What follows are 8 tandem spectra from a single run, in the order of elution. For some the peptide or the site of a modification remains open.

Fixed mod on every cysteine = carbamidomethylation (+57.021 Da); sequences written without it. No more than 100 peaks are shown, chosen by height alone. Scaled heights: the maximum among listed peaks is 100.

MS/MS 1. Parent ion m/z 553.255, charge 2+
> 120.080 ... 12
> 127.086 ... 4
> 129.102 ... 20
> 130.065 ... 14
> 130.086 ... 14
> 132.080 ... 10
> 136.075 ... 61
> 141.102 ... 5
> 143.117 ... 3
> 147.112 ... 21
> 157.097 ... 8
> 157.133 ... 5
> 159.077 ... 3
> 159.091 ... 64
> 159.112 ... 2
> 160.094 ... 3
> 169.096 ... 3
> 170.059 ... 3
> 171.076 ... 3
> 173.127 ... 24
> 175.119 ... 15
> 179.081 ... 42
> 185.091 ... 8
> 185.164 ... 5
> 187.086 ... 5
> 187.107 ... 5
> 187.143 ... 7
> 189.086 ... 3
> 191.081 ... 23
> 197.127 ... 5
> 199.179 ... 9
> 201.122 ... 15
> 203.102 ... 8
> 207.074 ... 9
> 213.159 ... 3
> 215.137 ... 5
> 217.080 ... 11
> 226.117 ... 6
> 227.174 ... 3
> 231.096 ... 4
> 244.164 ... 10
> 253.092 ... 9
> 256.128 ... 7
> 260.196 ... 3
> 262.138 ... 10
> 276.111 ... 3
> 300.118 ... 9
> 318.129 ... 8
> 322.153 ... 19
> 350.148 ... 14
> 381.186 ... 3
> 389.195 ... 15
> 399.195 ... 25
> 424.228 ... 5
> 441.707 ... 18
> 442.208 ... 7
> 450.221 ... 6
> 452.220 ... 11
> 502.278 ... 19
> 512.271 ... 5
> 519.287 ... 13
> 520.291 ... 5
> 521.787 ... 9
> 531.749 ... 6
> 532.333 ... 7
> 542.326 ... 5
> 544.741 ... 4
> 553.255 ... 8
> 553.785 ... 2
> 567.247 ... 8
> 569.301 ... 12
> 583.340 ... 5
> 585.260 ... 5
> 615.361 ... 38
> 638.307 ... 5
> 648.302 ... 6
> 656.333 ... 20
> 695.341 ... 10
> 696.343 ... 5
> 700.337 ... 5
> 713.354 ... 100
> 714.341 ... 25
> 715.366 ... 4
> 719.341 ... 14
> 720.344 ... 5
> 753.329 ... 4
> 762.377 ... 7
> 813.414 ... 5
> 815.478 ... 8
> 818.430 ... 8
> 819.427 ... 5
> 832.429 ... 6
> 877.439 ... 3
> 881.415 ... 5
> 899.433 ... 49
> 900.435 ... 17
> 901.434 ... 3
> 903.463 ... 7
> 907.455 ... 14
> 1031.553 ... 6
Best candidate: (+43.01)-YWGSGLHDK - high
PTMs: carbamylation on the N-terminus
Calculated monoisotopic mass: 1104.4989 Da
Explained intensity: 47%
Protein: Serine/threonine-protein kinase VRK1 (VRK1, Q99986)
Position in protein: 113-121
What each peak is: {"129.10": "y1-H2O", "130.09": "y1-NH3", "136.08": "immonium Y", "147.11": "y1", "159.09": "immonium W", "160.09": "immonium W isotope", "179.08": "a1", "207.07": "b1", "253.09": "int. HD", "262.14": "y2", "381.19": "y3-H2O", "399.20": "y3", "441.71": "y8-NH3++", "442.21": "y8-NH3++ isotope", "450.22": "y8++", "544.74": "parent-NH3++", "553.26": "parent++", "569.30": "y5", "656.33": "y6", "695.34": "y7-H2O", "696.34": "y7-H2O isotope", "713.35": "y7", "881.42": "y8-H2O", "899.43": "y8", "900.44": "y8 isotope", "901.43": "y8 2nd isotope"}

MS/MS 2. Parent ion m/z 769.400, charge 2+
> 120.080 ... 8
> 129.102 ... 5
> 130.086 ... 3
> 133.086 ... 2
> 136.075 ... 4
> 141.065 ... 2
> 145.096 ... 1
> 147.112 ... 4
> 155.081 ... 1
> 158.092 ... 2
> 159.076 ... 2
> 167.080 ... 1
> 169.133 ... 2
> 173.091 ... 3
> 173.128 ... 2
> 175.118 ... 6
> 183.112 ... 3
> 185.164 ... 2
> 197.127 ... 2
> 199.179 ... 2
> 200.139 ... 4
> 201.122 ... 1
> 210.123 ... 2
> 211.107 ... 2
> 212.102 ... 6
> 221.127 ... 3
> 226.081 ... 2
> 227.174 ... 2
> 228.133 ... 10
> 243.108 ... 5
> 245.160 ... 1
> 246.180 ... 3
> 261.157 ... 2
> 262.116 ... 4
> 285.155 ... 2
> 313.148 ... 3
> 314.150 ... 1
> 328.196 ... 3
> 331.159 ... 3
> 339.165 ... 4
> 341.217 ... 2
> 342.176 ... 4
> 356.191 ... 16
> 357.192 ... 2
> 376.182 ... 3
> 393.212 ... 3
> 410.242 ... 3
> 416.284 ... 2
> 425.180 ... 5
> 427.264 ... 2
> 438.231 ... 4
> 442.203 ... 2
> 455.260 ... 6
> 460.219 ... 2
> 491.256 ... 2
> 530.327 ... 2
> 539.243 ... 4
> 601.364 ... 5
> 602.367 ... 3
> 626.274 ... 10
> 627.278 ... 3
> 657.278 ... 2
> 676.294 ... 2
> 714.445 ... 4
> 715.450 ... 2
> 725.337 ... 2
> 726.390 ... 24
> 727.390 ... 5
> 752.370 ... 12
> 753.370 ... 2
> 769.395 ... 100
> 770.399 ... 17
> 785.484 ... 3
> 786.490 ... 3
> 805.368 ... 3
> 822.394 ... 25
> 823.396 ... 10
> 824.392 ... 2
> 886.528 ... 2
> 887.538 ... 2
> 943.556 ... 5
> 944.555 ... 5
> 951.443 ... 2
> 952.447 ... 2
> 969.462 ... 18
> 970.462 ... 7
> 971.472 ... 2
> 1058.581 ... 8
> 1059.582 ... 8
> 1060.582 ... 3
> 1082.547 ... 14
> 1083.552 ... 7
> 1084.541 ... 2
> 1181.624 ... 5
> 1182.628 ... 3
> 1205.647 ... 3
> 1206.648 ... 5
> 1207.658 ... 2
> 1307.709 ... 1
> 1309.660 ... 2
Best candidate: LNQVIFPVSYNDK picked at isotope +1 - fairly high
PTMs: none
Calculated monoisotopic mass: 1535.7984 Da
Explained intensity: 41%
Protein: N-alpha-acetyltransferase 50 (NAA50, Q9GZZ1)
Position in protein: 22-34
What each peak is: {"120.08": "immonium F", "129.10": "y1-H2O", "130.09": "y1-NH3", "136.08": "immonium Y", "147.11": "y1", "169.13": "int. PV-CO", "197.13": "int. PV", "200.14": "a2", "210.12": "b2-H2O", "211.11": "b2-NH3", "228.13": "b2", "243.11": "int. NQ", "261.16": "int. IF", "328.20": "a3", "339.17": "b3-NH3", "341.22": "int. QVI", "342.18": "int. NQV", "356.19": "b3", "357.19": "b3 isotope", "376.18": "y3", "427.26": "a4", "438.23": "b4-NH3", "455.26": "b4", "539.24": "y4", "626.27": "y5", "627.28": "y5 isotope", "676.29": "int. PVSYND", "725.34": "y6", "805.37": "y7-NH3", "822.39": "y7", "823.40": "y7 isotope", "824.39": "y7 2nd isotope", "969.46": "y8", "970.46": "y8 isotope", "971.47": "y8 2nd isotope", "1082.55": "y9", "1083.55": "y9 isotope", "1181.62": "y10", "1182.63": "y10 isotope", "1309.66": "y11"}

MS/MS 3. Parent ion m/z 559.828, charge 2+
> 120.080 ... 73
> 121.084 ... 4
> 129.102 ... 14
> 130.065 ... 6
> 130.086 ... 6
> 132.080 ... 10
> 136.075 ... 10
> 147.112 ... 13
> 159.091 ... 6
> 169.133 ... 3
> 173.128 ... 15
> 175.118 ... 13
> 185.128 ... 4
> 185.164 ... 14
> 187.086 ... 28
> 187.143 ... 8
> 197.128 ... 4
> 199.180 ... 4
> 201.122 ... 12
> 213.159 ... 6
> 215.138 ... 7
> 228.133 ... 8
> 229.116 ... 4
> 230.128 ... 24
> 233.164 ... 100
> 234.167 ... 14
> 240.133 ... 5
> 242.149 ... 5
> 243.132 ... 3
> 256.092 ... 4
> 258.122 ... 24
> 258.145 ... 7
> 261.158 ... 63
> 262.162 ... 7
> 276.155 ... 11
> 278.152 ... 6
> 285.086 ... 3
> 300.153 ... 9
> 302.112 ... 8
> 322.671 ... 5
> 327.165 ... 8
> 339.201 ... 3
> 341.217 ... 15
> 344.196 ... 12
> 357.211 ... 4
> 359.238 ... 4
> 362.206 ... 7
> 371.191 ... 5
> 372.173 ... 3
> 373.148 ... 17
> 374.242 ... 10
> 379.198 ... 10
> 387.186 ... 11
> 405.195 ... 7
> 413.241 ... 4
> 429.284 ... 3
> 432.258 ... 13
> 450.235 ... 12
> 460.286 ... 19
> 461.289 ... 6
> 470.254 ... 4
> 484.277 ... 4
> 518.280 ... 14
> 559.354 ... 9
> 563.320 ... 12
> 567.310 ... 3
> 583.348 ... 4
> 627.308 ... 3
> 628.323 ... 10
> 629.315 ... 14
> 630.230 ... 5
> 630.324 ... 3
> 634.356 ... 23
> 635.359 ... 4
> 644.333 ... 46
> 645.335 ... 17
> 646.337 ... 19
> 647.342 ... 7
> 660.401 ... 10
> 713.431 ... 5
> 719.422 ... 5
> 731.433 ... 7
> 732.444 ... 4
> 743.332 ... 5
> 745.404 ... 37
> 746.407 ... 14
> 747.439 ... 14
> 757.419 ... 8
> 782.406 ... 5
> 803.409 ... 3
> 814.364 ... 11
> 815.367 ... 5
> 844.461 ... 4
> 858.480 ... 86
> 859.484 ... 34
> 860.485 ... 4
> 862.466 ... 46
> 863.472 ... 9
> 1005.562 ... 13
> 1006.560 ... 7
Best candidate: LFLVQLQ(+0.98)EK - fairly high
PTMs: deamidation on Q7
Calculated monoisotopic mass: 1117.6383 Da
Explained intensity: 52%
Protein: Cleavage and polyadenylation specificity factor subunit 5 (NUDT21, O43809)
Position in protein: 174-182
What each peak is: {"120.08": "immonium F", "121.08": "immonium F isotope", "129.10": "y1-H2O", "130.09": "y1-NH3", "147.11": "y1", "185.16": "int. LV-CO", "213.16": "int. LV", "215.14": "int. LQ(+0.98)-CO", "228.13": "int. VQ", "233.16": "a2", "234.17": "a2 isotope", "242.15": "int. QL", "243.13": "int. LQ(+0.98)", "258.15": "y2-H2O", "261.16": "b2", "262.16": "b2 isotope", "276.16": "y2", "341.22": "int. LVQ", "371.19": "int. QLQ(+0.98)", "372.17": "int. LQ(+0.98)E", "374.24": "b3", "387.19": "y3-H2O", "405.20": "y3", "518.28": "y4", "628.32": "y5-H2O", "629.32": "y5-NH3", "646.34": "y5", "647.34": "y5 isotope", "745.40": "y6", "746.41": "y6 isotope", "858.48": "y7", "859.48": "y7 isotope", "860.49": "y7 2nd isotope", "1005.56": "y8", "1006.56": "y8 isotope"}

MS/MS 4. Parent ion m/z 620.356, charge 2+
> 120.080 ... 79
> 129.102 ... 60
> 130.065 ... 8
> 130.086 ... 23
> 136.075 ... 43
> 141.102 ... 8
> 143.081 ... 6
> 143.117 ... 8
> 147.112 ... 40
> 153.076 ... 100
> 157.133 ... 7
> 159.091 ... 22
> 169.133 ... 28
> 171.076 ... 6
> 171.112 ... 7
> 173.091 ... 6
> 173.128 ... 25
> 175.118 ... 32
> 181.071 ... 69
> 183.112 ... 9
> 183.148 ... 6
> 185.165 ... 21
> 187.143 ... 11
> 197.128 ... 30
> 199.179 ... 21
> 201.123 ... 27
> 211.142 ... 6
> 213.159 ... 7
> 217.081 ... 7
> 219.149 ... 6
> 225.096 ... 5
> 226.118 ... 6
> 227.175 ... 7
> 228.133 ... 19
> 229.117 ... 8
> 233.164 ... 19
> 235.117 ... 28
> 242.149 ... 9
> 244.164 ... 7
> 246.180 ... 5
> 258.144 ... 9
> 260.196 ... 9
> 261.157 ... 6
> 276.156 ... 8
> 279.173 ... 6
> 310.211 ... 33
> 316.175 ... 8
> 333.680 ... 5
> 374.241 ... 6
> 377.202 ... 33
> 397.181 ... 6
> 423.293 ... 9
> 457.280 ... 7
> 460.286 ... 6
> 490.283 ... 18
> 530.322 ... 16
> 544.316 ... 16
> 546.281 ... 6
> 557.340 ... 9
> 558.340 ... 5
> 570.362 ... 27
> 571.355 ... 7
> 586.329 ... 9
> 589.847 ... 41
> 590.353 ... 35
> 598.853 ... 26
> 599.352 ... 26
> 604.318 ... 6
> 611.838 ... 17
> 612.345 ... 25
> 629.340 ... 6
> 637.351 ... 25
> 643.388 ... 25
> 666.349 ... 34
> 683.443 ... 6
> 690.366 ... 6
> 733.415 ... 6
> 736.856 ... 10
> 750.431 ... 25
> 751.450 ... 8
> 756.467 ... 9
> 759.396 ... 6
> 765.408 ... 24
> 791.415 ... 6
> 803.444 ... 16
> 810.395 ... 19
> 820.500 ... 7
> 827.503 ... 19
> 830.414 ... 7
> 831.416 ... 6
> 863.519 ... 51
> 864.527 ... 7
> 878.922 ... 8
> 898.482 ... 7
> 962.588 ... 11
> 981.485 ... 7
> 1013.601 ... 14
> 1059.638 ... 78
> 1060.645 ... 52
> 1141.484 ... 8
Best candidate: (+43.01)-HPVLIFITEK - high
PTMs: carbamylation on the N-terminus
Calculated monoisotopic mass: 1238.7023 Da
Explained intensity: 47%
Protein: Nucleolar protein 11 (NOL11, Q9H8H0)
Position in protein: 164-173
What each peak is: {"120.08": "immonium F", "129.10": "y1-H2O", "130.09": "y1-NH3", "147.11": "y1", "153.08": "a1", "181.07": "b1", "258.14": "y2-H2O", "276.16": "y2", "310.21": "int. PVL", "374.24": "int. LIF", "377.20": "y3", "423.29": "int. PVLI", "490.28": "b4", "530.32": "y9++", "570.36": "int. PVLIF", "611.84": "parent-NH3++", "612.35": "parent-NH3++ isotope", "637.35": "y5", "683.44": "int. PVLIFI", "733.42": "y6-NH3", "750.43": "b6", "863.52": "b7", "864.53": "b7 isotope", "962.59": "y8", "1059.64": "y9", "1060.65": "y9 isotope"}

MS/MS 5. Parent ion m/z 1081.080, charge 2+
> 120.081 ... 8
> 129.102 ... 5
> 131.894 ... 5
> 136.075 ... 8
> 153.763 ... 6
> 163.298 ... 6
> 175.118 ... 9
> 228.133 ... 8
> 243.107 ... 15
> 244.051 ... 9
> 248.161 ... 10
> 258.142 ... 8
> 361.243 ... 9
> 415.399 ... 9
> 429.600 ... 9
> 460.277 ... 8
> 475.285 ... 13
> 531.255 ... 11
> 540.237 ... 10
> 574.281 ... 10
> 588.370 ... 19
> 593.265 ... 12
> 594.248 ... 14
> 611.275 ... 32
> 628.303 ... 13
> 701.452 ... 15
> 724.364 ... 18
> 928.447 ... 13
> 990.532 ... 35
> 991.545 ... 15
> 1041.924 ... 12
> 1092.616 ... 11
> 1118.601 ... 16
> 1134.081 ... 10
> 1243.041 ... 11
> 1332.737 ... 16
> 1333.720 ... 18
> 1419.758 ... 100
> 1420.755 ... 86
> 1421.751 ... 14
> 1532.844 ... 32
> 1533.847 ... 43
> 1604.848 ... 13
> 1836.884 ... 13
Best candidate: SGLNQGAISTLQSSDILNLTK picked at isotope +1 - fairly high
PTMs: none
Calculated monoisotopic mass: 2159.1434 Da
Explained intensity: 68%
Protein: E3 ubiquitin-protein ligase HECTD1 (HECTD1, Q9ULT8)
Position in protein: 1961-1981
What each peak is: {"129.10": "y1-H2O", "228.13": "int. LN", "243.11": "int. NQ", "248.16": "y2", "258.14": "b3", "361.24": "y3", "475.29": "y4", "540.24": "b6-NH3", "588.37": "y5", "611.28": "b7-NH3", "628.30": "b7", "701.45": "y6", "724.36": "b8-NH3", "990.53": "y9", "1118.60": "y10", "1332.74": "y12", "1419.76": "y13", "1420.76": "y13 isotope", "1421.75": "y13 2nd isotope", "1532.84": "y14", "1533.85": "y14 isotope"}

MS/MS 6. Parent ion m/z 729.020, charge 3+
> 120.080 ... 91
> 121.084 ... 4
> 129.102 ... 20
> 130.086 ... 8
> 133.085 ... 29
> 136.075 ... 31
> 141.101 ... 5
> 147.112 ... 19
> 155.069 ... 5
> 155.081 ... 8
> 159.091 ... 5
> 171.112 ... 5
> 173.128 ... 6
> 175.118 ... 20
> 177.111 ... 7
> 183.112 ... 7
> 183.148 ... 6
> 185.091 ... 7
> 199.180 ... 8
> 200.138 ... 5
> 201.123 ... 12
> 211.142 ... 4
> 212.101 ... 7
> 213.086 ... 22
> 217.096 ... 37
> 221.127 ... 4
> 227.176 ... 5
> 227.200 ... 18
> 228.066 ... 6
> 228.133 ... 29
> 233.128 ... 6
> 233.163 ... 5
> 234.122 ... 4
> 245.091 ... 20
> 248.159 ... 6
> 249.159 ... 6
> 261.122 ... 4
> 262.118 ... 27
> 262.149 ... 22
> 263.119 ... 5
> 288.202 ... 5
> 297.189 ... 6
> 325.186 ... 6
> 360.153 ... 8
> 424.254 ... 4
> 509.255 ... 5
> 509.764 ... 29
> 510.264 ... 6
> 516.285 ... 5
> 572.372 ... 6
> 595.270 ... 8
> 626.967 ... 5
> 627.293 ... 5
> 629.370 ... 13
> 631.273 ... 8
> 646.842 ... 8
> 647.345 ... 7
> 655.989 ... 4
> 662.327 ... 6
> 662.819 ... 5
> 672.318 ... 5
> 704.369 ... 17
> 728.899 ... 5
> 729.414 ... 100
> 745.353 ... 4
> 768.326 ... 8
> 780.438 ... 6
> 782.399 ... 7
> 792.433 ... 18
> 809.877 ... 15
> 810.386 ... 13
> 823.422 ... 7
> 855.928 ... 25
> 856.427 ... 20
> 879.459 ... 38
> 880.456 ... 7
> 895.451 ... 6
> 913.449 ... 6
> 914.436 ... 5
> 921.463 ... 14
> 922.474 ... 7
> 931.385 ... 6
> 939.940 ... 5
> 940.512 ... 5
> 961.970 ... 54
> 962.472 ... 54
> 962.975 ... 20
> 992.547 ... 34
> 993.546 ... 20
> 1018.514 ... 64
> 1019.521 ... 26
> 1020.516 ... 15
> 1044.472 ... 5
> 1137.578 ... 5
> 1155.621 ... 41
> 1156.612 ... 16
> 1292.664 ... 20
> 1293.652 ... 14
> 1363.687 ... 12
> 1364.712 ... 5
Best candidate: FNPDFAEAHYLSYLNNLR picked at isotope +1 - fairly high
PTMs: none
Calculated monoisotopic mass: 2183.0436 Da
Explained intensity: 50%
Protein: Anaphase-promoting complex subunit 5 (ANAPC5, Q9UJX4)
Position in protein: 246-263
What each peak is: {"120.08": "immonium F", "121.08": "immonium F isotope", "136.08": "immonium Y", "173.13": "int. LS-CO", "175.12": "y1", "183.11": "int. LS-H2O", "185.09": "int. PD-CO", "200.14": "int. LN-CO", "201.12": "int. LS", "212.10": "int. NP", "213.09": "int. PD", "228.13": "int. LN", "234.12": "a2", "245.09": "b2-NH3", "262.12": "b2", "263.12": "b2 isotope", "288.20": "y2", "360.15": "int. PDF", "516.29": "y4", "629.37": "y5", "631.27": "int. PDFAEA", "646.84": "y10++", "647.35": "y10++ isotope", "782.40": "y13++", "792.43": "y6", "855.93": "y14++", "856.43": "y14++ isotope", "879.46": "y7", "880.46": "y7 isotope", "913.45": "y15++", "961.97": "y16++", "962.47": "y16++ isotope", "962.98": "y16++ 2nd isotope", "992.55": "y8", "993.55": "y8 isotope", "1155.62": "y9", "1292.66": "y10", "1363.69": "y11"}

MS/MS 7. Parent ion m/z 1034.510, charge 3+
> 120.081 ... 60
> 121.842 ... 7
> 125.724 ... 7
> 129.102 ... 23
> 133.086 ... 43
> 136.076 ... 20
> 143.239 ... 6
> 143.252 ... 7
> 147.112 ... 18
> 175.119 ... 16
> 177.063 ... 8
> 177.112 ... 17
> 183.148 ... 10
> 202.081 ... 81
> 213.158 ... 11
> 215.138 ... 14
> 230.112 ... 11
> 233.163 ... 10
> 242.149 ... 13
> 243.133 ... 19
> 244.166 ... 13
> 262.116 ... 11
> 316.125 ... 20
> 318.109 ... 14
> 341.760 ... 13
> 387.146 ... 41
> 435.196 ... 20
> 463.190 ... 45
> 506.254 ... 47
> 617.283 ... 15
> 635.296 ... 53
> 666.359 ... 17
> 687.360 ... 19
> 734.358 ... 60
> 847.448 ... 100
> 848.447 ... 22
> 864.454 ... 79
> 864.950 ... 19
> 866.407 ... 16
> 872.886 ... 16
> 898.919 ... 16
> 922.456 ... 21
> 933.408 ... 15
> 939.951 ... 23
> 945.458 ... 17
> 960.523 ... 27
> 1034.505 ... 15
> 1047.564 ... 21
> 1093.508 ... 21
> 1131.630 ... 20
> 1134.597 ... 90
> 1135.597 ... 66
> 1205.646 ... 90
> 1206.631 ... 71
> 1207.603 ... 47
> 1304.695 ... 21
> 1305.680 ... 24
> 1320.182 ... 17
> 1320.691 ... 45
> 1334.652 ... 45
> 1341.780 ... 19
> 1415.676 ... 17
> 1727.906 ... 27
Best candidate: NSNFPSNMHLLQGDLQVASSLLVEGSTGGK picked at isotope +1 - medium
What each peak is: {"120.08": "immonium F", "129.10": "y1-H2O", "147.11": "y1", "202.08": "b2", "213.16": "int. LV", "242.15": "int. LQ", "262.12": "int. NF", "316.13": "b3", "435.20": "a4", "463.19": "b4", "506.25": "y6", "617.28": "y7-H2O", "635.30": "y7", "734.36": "y8", "847.45": "y9", "848.45": "y9 isotope", "898.92": "b16++", "960.52": "y10", "1047.56": "y11", "1134.60": "y12", "1135.60": "y12 isotope", "1304.70": "y14"}

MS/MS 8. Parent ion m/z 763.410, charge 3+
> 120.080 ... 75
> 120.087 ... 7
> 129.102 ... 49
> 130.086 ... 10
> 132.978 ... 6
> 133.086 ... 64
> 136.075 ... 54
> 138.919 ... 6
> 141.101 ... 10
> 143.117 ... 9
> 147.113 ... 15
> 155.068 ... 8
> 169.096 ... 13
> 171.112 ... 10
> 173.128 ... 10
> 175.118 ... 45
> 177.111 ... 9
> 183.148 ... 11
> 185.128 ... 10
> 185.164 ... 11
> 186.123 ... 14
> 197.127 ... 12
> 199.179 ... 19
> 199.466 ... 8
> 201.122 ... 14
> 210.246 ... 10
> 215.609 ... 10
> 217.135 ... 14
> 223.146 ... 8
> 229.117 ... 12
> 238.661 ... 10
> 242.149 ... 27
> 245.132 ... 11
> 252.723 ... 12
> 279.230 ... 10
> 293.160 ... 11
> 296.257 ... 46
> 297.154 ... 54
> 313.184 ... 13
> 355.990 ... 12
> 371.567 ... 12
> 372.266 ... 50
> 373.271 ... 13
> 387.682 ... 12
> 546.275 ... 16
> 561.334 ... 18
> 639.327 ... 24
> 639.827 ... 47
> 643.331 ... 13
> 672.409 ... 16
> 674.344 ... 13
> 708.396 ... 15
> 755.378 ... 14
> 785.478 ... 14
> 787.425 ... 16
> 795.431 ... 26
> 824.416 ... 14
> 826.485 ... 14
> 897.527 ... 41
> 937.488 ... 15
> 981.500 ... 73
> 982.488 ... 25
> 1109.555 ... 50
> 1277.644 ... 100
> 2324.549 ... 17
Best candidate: MLLQVLQALPAQGESFTTLAR picked at isotope +1 - fairly high
PTMs: none
Calculated monoisotopic mass: 2286.2406 Da
Explained intensity: 44%
Protein: DNA-directed RNA polymerase, mitochondrial (POLRMT, O00411)
Position in protein: 482-502
What each peak is: {"120.08": "immonium F", "175.12": "y1", "217.14": "a2", "245.13": "b2", "297.15": "int. PAQ", "313.18": "int. LQA", "546.28": "y10-H2O++", "561.33": "y5", "639.33": "y12++", "639.83": "y12++ isotope", "708.40": "y6", "795.43": "y7", "826.49": "b7", "897.53": "b8", "981.50": "y9", "1109.56": "y10", "1277.64": "y12"}

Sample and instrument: The sample material stems from Homo sapiens. Experimental condition: run type: fraction series; strain: HEK293; material: cells; dose: 1 mg peptide; fraction: 03. Protein digestion was performed with trypsin. Ions fragmented via HCD.